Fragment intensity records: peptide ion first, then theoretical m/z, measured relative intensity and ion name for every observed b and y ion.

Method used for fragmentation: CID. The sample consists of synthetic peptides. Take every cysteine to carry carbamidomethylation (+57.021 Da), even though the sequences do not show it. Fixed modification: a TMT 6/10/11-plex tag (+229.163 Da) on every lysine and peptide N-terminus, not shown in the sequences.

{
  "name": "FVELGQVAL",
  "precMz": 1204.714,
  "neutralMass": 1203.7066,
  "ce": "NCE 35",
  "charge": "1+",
  "Mz": [377.239, 476.307, 605.350, 718.434, 775.455, 903.514, 1002.582, 1073.619],
  "rel": [6, 12, 38, 32, 23, 95, 100, 85],
  "assignment": ["b(1)", "b(2)", "b(3)", "b(4)", "b(5)", "b(6)", "b(7)", "b(8)"]
}

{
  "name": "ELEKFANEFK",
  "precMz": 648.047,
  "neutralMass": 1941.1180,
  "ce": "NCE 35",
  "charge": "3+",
  "Mz": [359.213, 376.276, 472.297, 479.802, 523.344, 553.337, 588.855, 601.339, 652.387, 671.400, 710.398, 735.922, 766.430, 783.932, 792.464, 837.467, 958.597, 984.535, 1105.666, 1290.746, 1419.788],
  "rel": [25, 25, 11, 52, 58, 70, 100, 35, 6, 54, 100, 29, 41, 34, 76, 28, 3, 14, 1, 1, 3],
  "assignment": ["b(1)", "y(1)", "b(2)", "b(4)^2+", "y(2)", "b(5)^2+", "b(6)^2+", "b(3)", "y(3)", "y(7)^2+", "b(8)^2+", "y(8)^2+", "y(4)", "b(9)^2+", "y(9)^2+", "y(5)", "b(4)", "y(6)", "b(5)", "b(7)", "b(8)"]
}

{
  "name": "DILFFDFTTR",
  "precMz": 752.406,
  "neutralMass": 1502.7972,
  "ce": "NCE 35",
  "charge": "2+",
  "Mz": [276.167, 345.197, 377.214, 458.281, 523.769, 524.283, 571.365, 580.311, 639.310, 718.434, 786.378, 865.502, 933.446, 980.529, 1046.531, 1127.597, 1159.615, 1228.645, 1329.693],
  "rel": [1, 28, 4, 21, 1, 100, 27, 1, 7, 29, 12, 10, 16, 96, 20, 10, 19, 5, 3],
  "assignment": ["y(2)", "b(1)", "y(3)", "b(2)", "y(8)^2+", "y(4)", "b(3)", "y(9)^2+", "y(5)", "b(4)", "y(6)", "b(5)", "y(7)", "b(6)", "y(8)", "b(7)", "y(9)", "b(8)", "b(9)"]
}

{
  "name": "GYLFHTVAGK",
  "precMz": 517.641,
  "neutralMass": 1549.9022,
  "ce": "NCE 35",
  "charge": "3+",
  "Mz": [376.276, 421.258, 424.237, 433.297, 474.761, 504.334, 524.295, 551.335, 559.813, 563.339, 588.324, 603.403, 632.866, 704.450, 710.407, 847.466],
  "rel": [4, 6, 32, 56, 100, 87, 8, 3, 49, 4, 5, 38, 1, 25, 25, 6],
  "assignment": ["y(1)", "y(6)^2+", "b(5)^2+", "y(2)", "b(6)^2+", "y(3)", "b(7)^2+", "y(8)^2+", "b(8)^2+", "b(3)", "b(9)^2+", "y(4)", "y(9)^2+", "y(5)", "b(4)", "b(5)"]
}

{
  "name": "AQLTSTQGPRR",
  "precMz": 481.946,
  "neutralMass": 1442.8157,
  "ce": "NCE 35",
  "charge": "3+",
  "Mz": [175.119, 214.640, 243.151, 301.207, 307.180, 331.220, 357.704, 401.220, 428.273, 429.266, 451.744, 508.286, 542.350, 572.315, 613.353, 635.359, 643.398, 714.401, 730.430, 831.477, 959.536],
  "rel": [25, 2, 8, 8, 4, 2, 12, 12, 15, 40, 15, 12, 44, 15, 10, 100, 90, 4, 17, 6, 4],
  "assignment": ["y(1)", "y(3)^2+", "y(4)^2+", "b(1)", "y(5)^2+", "y(2)", "y(6)^2+", "y(7)^2+", "y(3)", "b(2)", "y(8)^2+", "y(9)^2+", "b(3)", "y(10)^2+", "y(5)", "b(10)^2+", "b(4)", "y(6)", "b(5)", "b(6)", "b(7)"]
}

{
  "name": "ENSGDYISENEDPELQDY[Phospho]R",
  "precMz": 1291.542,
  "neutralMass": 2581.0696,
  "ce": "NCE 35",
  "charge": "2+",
  "Mz": [418.149, 473.256, 533.176, 560.288, 617.309, 732.336, 774.318, 895.399, 903.361, 983.391, 1000.414, 1008.484, 1095.516, 1115.441, 1224.558, 1244.483, 1338.601, 1358.526, 1467.644, 1574.601, 1582.671, 1687.685, 1808.766, 1850.748, 1921.850],
  "rel": [7, 1, 2, 2, 2, 21, 8, 7, 3, 3, 100, 10, 2, 5, 10, 7, 3, 4, 6, 8, 77, 1, 4, 9, 2],
  "assignment": ["y(2)", "b(2)", "y(3)", "b(3)", "b(4)", "b(5)", "y(5)", "b(6)", "y(6)", "y(15)^2+", "y(7)", "b(7)", "b(8)", "y(8)", "b(9)", "y(9)", "b(10)", "y(10)", "b(11)", "y(12)", "b(12)", "y(13)", "b(14)", "y(14)", "b(15)"]
}

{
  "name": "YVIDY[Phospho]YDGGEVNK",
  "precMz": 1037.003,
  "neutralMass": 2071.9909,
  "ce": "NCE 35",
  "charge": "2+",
  "Mz": [376.276, 393.234, 490.319, 492.302, 589.387, 605.386, 718.430, 720.413, 775.451, 832.473, 947.500, 963.443, 1110.563, 1126.506, 1241.533, 1298.554, 1353.593, 1355.576, 1468.620, 1484.618, 1581.703, 1583.687, 1680.772, 1697.730],
  "rel": [9, 17, 10, 26, 12, 18, 4, 66, 6, 100, 13, 11, 12, 7, 89, 4, 42, 5, 18, 12, 20, 10, 12, 9],
  "assignment": ["y(1)", "b(1)", "y(2)", "b(2)", "y(3)", "b(3)", "y(4)", "b(4)", "y(5)", "y(6)", "y(7)", "b(5)", "y(8)", "b(6)", "b(7)", "b(8)", "y(9)", "b(9)", "y(10)", "b(10)", "y(11)", "b(11)", "y(12)", "b(12)"]
}

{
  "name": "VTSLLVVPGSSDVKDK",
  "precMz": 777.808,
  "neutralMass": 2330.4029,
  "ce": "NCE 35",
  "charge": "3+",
  "Mz": [329.239, 376.276, 430.286, 474.318, 491.303, 517.318, 531.832, 575.348, 618.864, 630.402, 647.374, 695.901, 743.486, 745.435, 794.969, 842.555, 848.561, 851.511, 908.053, 921.061, 941.623, 947.629, 951.569, 978.575, 1002.093, 1062.656, 1149.688, 1236.720, 1293.741, 1384.788, 1390.794, 1489.863],
  "rel": [6, 21, 3, 34, 3, 7, 3, 3, 3, 17, 4, 100, 34, 28, 10, 39, 3, 11, 4, 2, 35, 3, 5, 34, 15, 2, 1, 4, 2, 3, 21, 3],
  "assignment": ["b(1)", "y(1)", "b(2)", "y(4)^2+", "y(2)", "b(3)", "y(5)^2+", "y(6)^2+", "y(7)^2+", "b(4)", "y(8)^2+", "y(9)^2+", "b(5)", "y(10)^2+", "y(11)^2+", "b(6)", "y(3)", "y(12)^2+", "y(13)^2+", "b(14)^2+", "b(7)", "y(4)", "y(14)^2+", "b(15)^2+", "y(15)^2+", "y(5)", "y(6)", "y(7)", "y(8)", "b(12)", "y(9)", "y(10)"]
}